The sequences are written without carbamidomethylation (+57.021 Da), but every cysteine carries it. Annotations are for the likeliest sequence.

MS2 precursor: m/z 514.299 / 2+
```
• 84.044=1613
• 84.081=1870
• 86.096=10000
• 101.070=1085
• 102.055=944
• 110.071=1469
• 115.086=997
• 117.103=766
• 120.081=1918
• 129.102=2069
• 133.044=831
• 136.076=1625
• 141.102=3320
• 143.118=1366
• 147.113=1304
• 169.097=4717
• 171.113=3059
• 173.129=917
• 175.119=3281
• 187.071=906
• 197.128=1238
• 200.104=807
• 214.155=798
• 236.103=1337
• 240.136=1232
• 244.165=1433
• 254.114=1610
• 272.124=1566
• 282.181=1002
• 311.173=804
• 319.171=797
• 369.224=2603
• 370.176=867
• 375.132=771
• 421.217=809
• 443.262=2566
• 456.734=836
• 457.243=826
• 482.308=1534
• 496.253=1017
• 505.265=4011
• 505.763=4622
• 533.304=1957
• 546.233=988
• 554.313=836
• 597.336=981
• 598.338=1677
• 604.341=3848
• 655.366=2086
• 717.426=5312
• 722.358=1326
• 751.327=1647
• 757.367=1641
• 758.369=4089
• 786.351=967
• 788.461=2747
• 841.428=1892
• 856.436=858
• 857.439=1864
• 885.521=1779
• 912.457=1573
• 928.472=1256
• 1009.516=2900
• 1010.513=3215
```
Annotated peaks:
86.096  immonium L/I
717.426  y7
604.341  y6
175.119  y1
788.461  y8
443.262  y9++
533.304  y5
885.521  y9
240.136  b3
282.181  internal PAI
115.086  a2
311.173  b4
319.171  y3
Possible identities:
1. AAPAIATIGSR (prob. 99%)
Mods: none | Calculated monoisotopic mass: 1026.5822 Da | Share of listed intensity explained: 30% | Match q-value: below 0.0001 | Protein: Uncharacterized protein (TGME49_262935, S8GD01) | Species: Toxoplasma gondii | Neutral mass: 1026.583 Da | Order not fixed by the main ion series: T7-I8, G9-S10
Further peaks fit a co-eluting peptide: CTVQGLPSSLPAGETGHGKR (4+, m/z 513.76): b5 546.233, y5 554.313, y6 655.366, y8 841.428, y10 1009.516

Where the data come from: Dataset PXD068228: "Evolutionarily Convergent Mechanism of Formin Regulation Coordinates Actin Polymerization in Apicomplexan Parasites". The sample under study is from Toxoplasma gondii ME49. Experimental condition: strain: ME49; extract: in-gel tryptic digest. Protease used: trypsin. The instrument in this experiment was Orbitrap Eclipse.